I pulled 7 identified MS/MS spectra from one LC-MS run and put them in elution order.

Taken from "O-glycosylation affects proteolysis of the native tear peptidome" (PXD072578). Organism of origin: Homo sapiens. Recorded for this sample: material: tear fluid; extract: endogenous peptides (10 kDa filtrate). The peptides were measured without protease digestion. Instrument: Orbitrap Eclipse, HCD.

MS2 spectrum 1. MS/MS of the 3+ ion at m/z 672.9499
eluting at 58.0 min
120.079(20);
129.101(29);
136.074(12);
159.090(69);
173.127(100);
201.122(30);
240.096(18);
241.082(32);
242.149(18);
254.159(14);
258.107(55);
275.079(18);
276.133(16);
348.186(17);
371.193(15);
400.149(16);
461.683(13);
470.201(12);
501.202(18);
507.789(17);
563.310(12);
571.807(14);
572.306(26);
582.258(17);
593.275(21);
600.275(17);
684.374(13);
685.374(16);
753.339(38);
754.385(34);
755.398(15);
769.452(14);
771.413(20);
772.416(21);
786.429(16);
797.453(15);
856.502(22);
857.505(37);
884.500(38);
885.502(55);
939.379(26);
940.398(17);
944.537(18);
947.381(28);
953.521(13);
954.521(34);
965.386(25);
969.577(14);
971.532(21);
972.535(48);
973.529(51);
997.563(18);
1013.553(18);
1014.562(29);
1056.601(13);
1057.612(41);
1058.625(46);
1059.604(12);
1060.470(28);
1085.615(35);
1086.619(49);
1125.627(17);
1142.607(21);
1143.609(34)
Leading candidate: MMHTVYDSIWC[Carbamidomethyl]NMKSN, probability 90%
Calculated monoisotopic mass: 2015.8362 Da | Error: -4.1 ppm
Peak labels:
120.079(20) (unassigned);
129.101(29) (unassigned);
136.074(12) (imm. Y);
159.090(69) (imm. W);
173.127(100) (unassigned);
201.122(30) (unassigned);
240.096(18) (unassigned);
241.082(32) (unassigned);
242.149(18) (unassigned);
254.159(14) (unassigned);
258.107(55) (unassigned);
275.079(18) (unassigned);
276.133(16) (unassigned);
348.186(17) (y3);
371.193(15) (unassigned);
400.149(16) (b3);
461.683(13) (y7-NH3++);
470.201(12) (y7++);
501.202(18) (b4);
507.789(17) (unassigned);
563.310(12) (unassigned);
571.807(14) (unassigned);
572.306(26) (unassigned);
582.258(17) (b5-H2O);
593.275(21) (y5);
600.275(17) (b5);
684.374(13) (unassigned);
685.374(16) (unassigned);
753.339(38) (unassigned);
754.385(34) (unassigned);
755.398(15) (unassigned);
769.452(14) (unassigned);
771.413(20) (unassigned);
772.416(21) (unassigned);
786.429(16) (unassigned);
797.453(15) (unassigned);
856.502(22) (unassigned);
857.505(37) (unassigned);
884.500(38) (unassigned);
885.502(55) (unassigned);
939.379(26) (y7);
940.398(17) (unassigned);
944.537(18) (unassigned);
947.381(28) (b8-H2O);
953.521(13) (unassigned);
954.521(34) (unassigned);
965.386(25) (b8);
969.577(14) (unassigned);
971.532(21) (unassigned);
972.535(48) (unassigned);
973.529(51) (unassigned);
997.563(18) (unassigned);
1013.553(18) (unassigned);
1014.562(29) (unassigned);
1056.601(13) (unassigned);
1057.612(41) (unassigned);
1058.625(46) (unassigned);
1059.604(12) (unassigned);
1060.470(28) (b9-H2O);
1085.615(35) (unassigned);
1086.619(49) (unassigned);
1125.627(17) (unassigned);
1142.607(21) (unassigned);
1143.609(34) (unassigned)

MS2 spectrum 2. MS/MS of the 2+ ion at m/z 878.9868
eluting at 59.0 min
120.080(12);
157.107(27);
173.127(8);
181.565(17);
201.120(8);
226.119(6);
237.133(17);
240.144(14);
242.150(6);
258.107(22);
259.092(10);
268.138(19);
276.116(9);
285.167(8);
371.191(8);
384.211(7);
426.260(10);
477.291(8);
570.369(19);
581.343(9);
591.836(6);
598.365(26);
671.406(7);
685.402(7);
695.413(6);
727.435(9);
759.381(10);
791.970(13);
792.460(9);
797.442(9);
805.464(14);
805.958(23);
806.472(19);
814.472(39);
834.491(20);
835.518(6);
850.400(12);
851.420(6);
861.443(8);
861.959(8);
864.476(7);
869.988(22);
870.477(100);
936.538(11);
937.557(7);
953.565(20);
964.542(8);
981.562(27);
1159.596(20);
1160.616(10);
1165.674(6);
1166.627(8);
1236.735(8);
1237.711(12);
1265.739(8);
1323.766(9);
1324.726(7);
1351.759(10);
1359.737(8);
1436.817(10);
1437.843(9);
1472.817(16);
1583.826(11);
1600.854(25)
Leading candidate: RQLSLPRFPSVSLQE, probability 99%
Calculated monoisotopic mass: 1755.9632 Da | Error: -2.3 ppm
Peak labels:
120.080(12) (imm. F);
157.107(27) (unassigned);
173.127(8) (int(LS-CO));
181.565(17) (unassigned);
201.120(8) (int(LS));
226.119(6) (unassigned);
237.133(17) (unassigned);
240.144(14) (unassigned);
242.150(6) (int(QL));
258.107(22) (y2-H2O);
259.092(10) (y2-NH3);
268.138(19) (b2-NH3);
276.116(9) (y2);
285.167(8) (b2);
371.191(8) (y3-H2O);
384.211(7) (unassigned);
426.260(10) (b7++);
477.291(8) (unassigned);
570.369(19) (a5);
581.343(9) (b5-NH3);
591.836(6) (b10++);
598.365(26) (b5);
671.406(7) (unassigned);
685.402(7) (unassigned);
695.413(6) (b6);
727.435(9) (unassigned);
759.381(10) (y7);
791.970(13) (unassigned);
792.460(9) (unassigned);
797.442(9) (unassigned);
805.464(14) (b14++);
805.958(23) (unassigned);
806.472(19) (unassigned);
814.472(39) (unassigned);
834.491(20) (b7-NH3);
835.518(6) (unassigned);
850.400(12) (unassigned);
851.420(6) (unassigned);
861.443(8) (unassigned);
861.959(8) (unassigned);
864.476(7) (unassigned);
869.988(22) (parent-H2O++);
870.477(100) (parent-NH3++);
936.538(11) (unassigned);
937.557(7) (unassigned);
953.565(20) (unassigned);
964.542(8) (unassigned);
981.562(27) (b8-NH3);
1159.596(20) (y10);
1160.616(10) (unassigned);
1165.674(6) (unassigned);
1166.627(8) (unassigned);
1236.735(8) (unassigned);
1237.711(12) (unassigned);
1265.739(8) (unassigned);
1323.766(9) (unassigned);
1324.726(7) (unassigned);
1351.759(10) (unassigned);
1359.737(8) (y12);
1436.817(10) (unassigned);
1437.843(9) (unassigned);
1472.817(16) (y13);
1583.826(11) (y14-NH3);
1600.854(25) (y14)

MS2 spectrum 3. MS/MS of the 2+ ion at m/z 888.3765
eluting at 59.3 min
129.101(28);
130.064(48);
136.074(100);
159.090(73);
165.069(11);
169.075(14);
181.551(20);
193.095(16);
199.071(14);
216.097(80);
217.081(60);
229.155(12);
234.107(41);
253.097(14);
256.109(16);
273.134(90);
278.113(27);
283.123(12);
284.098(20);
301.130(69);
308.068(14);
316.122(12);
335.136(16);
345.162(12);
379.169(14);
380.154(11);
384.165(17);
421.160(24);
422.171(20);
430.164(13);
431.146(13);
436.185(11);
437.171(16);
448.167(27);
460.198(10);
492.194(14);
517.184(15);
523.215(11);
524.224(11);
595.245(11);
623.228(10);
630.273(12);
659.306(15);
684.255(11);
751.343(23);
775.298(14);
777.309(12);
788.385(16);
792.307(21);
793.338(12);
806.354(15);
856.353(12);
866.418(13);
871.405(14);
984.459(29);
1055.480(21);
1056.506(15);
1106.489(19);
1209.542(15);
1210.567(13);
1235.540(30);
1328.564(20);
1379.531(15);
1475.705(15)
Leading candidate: NWM[Oxidation]C[Carbamidomethyl]LAKWESGYNT, probability 99%
Calculated monoisotopic mass: 1774.7443 Da | Error: -3.3 ppm
Peak labels:
129.101(28) (unassigned);
130.064(48) (unassigned);
136.074(100) (imm. Y);
159.090(73) (imm. W);
165.069(11) (unassigned);
169.075(14) (unassigned);
181.551(20) (unassigned);
193.095(16) (unassigned);
199.071(14) (unassigned);
216.097(80) (y2-H2O);
217.081(60) (y2-NH3);
229.155(12) (unassigned);
234.107(41) (y2);
253.097(14) (unassigned);
256.109(16) (unassigned);
273.134(90) (a2);
278.113(27) (int(YN));
283.123(12) (b2-H2O);
284.098(20) (b2-NH3);
301.130(69) (b2);
308.068(14) (unassigned);
316.122(12) (unassigned);
335.136(16) (int(GYN));
345.162(12) (int(C[Carbamidomethyl]LA));
379.169(14) (unassigned);
380.154(11) (unassigned);
384.165(17) (b3-CH4SO);
421.160(24) (int(M[Oxidation]C[Carbamidomethyl]L));
422.171(20) (unassigned);
430.164(13) (unassigned);
431.146(13) (b3-NH3);
436.185(11) (y4-H2O);
437.171(16) (y4-NH3);
448.167(27) (b3);
460.198(10) (unassigned);
492.194(14) (int(M[Oxidation]C[Carbamidomethyl]LA));
517.184(15) (unassigned);
523.215(11) (y5-H2O);
524.224(11) (unassigned);
595.245(11) (unassigned);
623.228(10) (unassigned);
630.273(12) (unassigned);
659.306(15) (unassigned);
684.255(11) (unassigned);
751.343(23) (unassigned);
775.298(14) (b6-NH3);
777.309(12) (unassigned);
788.385(16) (unassigned);
792.307(21) (b6);
793.338(12) (unassigned);
806.354(15) (unassigned);
856.353(12) (y7);
866.418(13) (unassigned);
871.405(14) (unassigned);
984.459(29) (y8);
1055.480(21) (y9);
1056.506(15) (unassigned);
1106.489(19) (b8);
1209.542(15) (unassigned);
1210.567(13) (unassigned);
1235.540(30) (b9);
1328.564(20) (unassigned);
1379.531(15) (unassigned);
1475.705(15) (unassigned)

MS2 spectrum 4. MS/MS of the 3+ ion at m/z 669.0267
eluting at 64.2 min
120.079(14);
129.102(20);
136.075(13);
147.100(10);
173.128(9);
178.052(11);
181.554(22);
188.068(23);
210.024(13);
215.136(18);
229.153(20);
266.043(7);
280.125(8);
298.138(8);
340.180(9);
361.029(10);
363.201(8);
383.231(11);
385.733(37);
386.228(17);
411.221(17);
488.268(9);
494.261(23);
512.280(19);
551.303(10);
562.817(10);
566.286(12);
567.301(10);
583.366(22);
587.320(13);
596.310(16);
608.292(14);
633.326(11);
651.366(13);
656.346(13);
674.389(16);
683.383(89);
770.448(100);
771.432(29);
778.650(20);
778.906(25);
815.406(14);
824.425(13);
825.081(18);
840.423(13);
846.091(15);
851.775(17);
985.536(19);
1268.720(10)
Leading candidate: [Gln->pyro-Glu]-QSVLTQPPSVSGAPGQRVTI, probability 90%
Calculated monoisotopic mass: 2004.0640 Da | Error: -2.9 ppm
Peak labels:
120.079(14) (unassigned);
129.102(20) (unassigned);
136.075(13) (unassigned);
147.100(10) (unassigned);
173.128(9) (unassigned);
178.052(11) (unassigned);
181.554(22) (unassigned);
188.068(23) (unassigned);
210.024(13) (unassigned);
215.136(18) (y2-H2O);
229.153(20) (unassigned);
266.043(7) (unassigned);
280.125(8) (b3-H2O);
298.138(8) (b3);
340.180(9) (unassigned);
361.029(10) (unassigned);
363.201(8) (unassigned);
383.231(11) (a4);
385.733(37) (y7++);
386.228(17) (unassigned);
411.221(17) (b4);
488.268(9) (unassigned);
494.261(23) (b5-H2O);
512.280(19) (b5);
551.303(10) (unassigned);
562.817(10) (unassigned);
566.286(12) (unassigned);
567.301(10) (unassigned);
583.366(22) (unassigned);
587.320(13) (unassigned);
596.310(16) (unassigned);
608.292(14) (unassigned);
633.326(11) (unassigned);
651.366(13) (unassigned);
656.346(13) (unassigned);
674.389(16) (unassigned);
683.383(89) (y14++);
770.448(100) (y7);
771.432(29) (unassigned);
778.650(20) (unassigned);
778.906(25) (unassigned);
815.406(14) (unassigned);
824.425(13) (unassigned);
825.081(18) (unassigned);
840.423(13) (unassigned);
846.091(15) (unassigned);
851.775(17) (unassigned);
985.536(19) (y10);
1268.720(10) (y13)

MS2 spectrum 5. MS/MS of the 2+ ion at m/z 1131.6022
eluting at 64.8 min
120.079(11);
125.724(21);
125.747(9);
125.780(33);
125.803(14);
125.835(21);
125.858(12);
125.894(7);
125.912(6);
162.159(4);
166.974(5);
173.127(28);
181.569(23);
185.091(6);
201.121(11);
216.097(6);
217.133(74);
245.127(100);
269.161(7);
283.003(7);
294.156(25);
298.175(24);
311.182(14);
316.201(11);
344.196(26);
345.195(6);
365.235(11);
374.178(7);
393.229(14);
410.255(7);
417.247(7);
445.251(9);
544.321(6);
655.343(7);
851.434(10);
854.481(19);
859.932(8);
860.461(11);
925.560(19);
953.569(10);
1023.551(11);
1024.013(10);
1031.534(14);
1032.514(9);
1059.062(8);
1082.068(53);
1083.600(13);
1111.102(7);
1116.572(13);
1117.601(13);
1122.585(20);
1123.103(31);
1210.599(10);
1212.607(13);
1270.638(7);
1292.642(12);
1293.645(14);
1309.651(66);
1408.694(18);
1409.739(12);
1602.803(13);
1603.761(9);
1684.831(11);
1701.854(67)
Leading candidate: SLPFVPGRVPPSSFSRFSQAV, probability 90%
Calculated monoisotopic mass: 2261.1957 Da | Error: -2.6 ppm
Peak labels:
120.079(11) (imm. F);
125.724(21) (unassigned);
125.747(9) (unassigned);
125.780(33) (unassigned);
125.803(14) (unassigned);
125.835(21) (unassigned);
125.858(12) (unassigned);
125.894(7) (unassigned);
125.912(6) (unassigned);
162.159(4) (unassigned);
166.974(5) (unassigned);
173.127(28) (a2);
181.569(23) (unassigned);
185.091(6) (unassigned);
201.121(11) (b2);
216.097(6) (unassigned);
217.133(74) (unassigned);
245.127(100) (unassigned);
269.161(7) (unassigned);
283.003(7) (unassigned);
294.156(25) (unassigned);
298.175(24) (b3);
311.182(14) (int(PGR));
316.201(11) (unassigned);
344.196(26) (int(PFV));
345.195(6) (unassigned);
365.235(11) (unassigned);
374.178(7) (unassigned);
393.229(14) (unassigned);
410.255(7) (unassigned);
417.247(7) (a4);
445.251(9) (b4);
544.321(6) (b5);
655.343(7) (y12++);
851.434(10) (y16-NH3++);
854.481(19) (b8);
859.932(8) (unassigned);
860.461(11) (unassigned);
925.560(19) (a9);
953.569(10) (b9);
1023.551(11) (unassigned);
1024.013(10) (unassigned);
1031.534(14) (y19++);
1032.514(9) (unassigned);
1059.062(8) (unassigned);
1082.068(53) (unassigned);
1083.600(13) (unassigned);
1111.102(7) (unassigned);
1116.572(13) (unassigned);
1117.601(13) (unassigned);
1122.585(20) (parent-H2O++);
1123.103(31) (parent-NH3++);
1210.599(10) (unassigned);
1212.607(13) (y11);
1270.638(7) (unassigned);
1292.642(12) (y12-NH3);
1293.645(14) (y12-NH3 iso1);
1309.651(66) (y12);
1408.694(18) (y13);
1409.739(12) (unassigned);
1602.803(13) (unassigned);
1603.761(9) (unassigned);
1684.831(11) (unassigned);
1701.854(67) (y16-NH3)

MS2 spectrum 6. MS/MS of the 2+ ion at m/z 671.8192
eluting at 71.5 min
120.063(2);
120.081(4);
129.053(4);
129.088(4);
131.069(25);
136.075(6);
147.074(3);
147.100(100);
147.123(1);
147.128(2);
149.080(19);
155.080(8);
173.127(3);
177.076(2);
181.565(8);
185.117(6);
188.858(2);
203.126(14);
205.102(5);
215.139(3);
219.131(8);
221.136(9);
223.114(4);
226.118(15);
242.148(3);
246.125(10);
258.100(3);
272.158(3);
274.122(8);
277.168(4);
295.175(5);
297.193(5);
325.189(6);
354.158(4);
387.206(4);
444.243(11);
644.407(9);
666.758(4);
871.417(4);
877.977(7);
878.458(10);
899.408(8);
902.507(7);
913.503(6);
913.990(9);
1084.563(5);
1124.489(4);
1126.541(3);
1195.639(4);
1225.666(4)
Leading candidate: C[Carbamidomethyl]LISDFYPGAVT, probability 90%
Calculated monoisotopic mass: 1341.6275 Da | Error: -2.7 ppm
Peak labels:
120.063(2) (unassigned);
120.081(4) (imm. F);
129.053(4) (unassigned);
129.088(4) (unassigned);
131.069(25) (unassigned);
136.075(6) (imm. Y);
147.074(3) (unassigned);
147.100(100) (unassigned);
147.123(1) (unassigned);
147.128(2) (unassigned);
149.080(19) (unassigned);
155.080(8) (unassigned);
173.127(3) (unassigned);
177.076(2) (unassigned);
181.565(8) (unassigned);
185.117(6) (unassigned);
188.858(2) (unassigned);
203.126(14) (unassigned);
205.102(5) (unassigned);
215.139(3) (unassigned);
219.131(8) (y2);
221.136(9) (unassigned);
223.114(4) (unassigned);
226.118(15) (unassigned);
242.148(3) (unassigned);
246.125(10) (a2);
258.100(3) (unassigned);
272.158(3) (y3-H2O);
274.122(8) (b2);
277.168(4) (unassigned);
295.175(5) (unassigned);
297.193(5) (unassigned);
325.189(6) (unassigned);
354.158(4) (unassigned);
387.206(4) (b3);
444.243(11) (y5);
644.407(9) (unassigned);
666.758(4) (unassigned);
871.417(4) (unassigned);
877.977(7) (unassigned);
878.458(10) (unassigned);
899.408(8) (b7);
902.507(7) (unassigned);
913.503(6) (unassigned);
913.990(9) (unassigned);
1084.563(5) (unassigned);
1124.489(4) (b10);
1126.541(3) (unassigned);
1195.639(4) (unassigned);
1225.666(4) (unassigned)

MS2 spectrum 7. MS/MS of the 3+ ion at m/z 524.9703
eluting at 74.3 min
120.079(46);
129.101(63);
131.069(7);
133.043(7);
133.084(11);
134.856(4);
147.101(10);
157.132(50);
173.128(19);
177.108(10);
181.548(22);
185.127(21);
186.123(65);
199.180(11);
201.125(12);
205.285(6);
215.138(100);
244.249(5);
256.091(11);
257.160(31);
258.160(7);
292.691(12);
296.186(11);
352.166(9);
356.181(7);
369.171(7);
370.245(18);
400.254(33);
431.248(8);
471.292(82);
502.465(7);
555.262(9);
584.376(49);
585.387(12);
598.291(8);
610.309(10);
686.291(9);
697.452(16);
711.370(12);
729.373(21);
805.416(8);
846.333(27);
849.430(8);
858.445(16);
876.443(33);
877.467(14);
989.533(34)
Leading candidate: ALGSEITGFLLAGKPV, probability 90%
Calculated monoisotopic mass: 1571.8923 Da | Error: -2.0 ppm
Peak labels:
120.079(46) (imm. F);
129.101(63) (unassigned);
131.069(7) (unassigned);
133.043(7) (unassigned);
133.084(11) (unassigned);
134.856(4) (unassigned);
147.101(10) (unassigned);
157.132(50) (a2);
173.128(19) (unassigned);
177.108(10) (unassigned);
181.548(22) (unassigned);
185.127(21) (b2);
186.123(65) (int(GK));
199.180(11) (unassigned);
201.125(12) (unassigned);
205.285(6) (unassigned);
215.138(100) (y2);
244.249(5) (unassigned);
256.091(11) (unassigned);
257.160(31) (int(AGK));
258.160(7) (unassigned);
292.691(12) (y6++);
296.186(11) (unassigned);
352.166(9) (unassigned);
356.181(7) (unassigned);
369.171(7) (unassigned);
370.245(18) (int(LAGK));
400.254(33) (y4);
431.248(8) (unassigned);
471.292(82) (y5);
502.465(7) (unassigned);
555.262(9) (unassigned);
584.376(49) (y6);
585.387(12) (unassigned);
598.291(8) (unassigned);
610.309(10) (unassigned);
686.291(9) (unassigned);
697.452(16) (y7);
711.370(12) (b8-H2O);
729.373(21) (b8);
805.416(8) (unassigned);
846.333(27) (unassigned);
849.430(8) (unassigned);
858.445(16) (b9-H2O);
876.443(33) (b9);
877.467(14) (unassigned);
989.533(34) (b10)